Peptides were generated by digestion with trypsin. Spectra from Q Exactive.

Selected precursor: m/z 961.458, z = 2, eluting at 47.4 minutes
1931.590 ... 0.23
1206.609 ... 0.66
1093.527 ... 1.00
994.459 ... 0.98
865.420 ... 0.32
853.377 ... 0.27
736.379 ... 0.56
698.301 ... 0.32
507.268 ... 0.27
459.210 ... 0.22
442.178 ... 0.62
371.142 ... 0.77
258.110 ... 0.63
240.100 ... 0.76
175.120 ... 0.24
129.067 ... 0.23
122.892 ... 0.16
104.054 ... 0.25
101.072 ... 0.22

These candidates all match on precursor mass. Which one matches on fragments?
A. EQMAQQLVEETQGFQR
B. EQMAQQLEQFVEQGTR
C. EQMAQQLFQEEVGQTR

Choice A, EQMAQQLVEETQGFQR.

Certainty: almost certain, 99%
What each peak is: {"175.120": "y1", "507.268": "y4", "736.379": "y6", "865.420": "y7", "994.459": "y8", "1093.527": "y9", "1206.609": "y10", "258.110": "b2", "240.100": "b2-H2O", "371.142": "b3-H2O", "442.178": "b4-H2O", "698.301": "b6-H2O", "459.210": "int. VEET", "101.072": "immonium Q", "104.054": "immonium M"}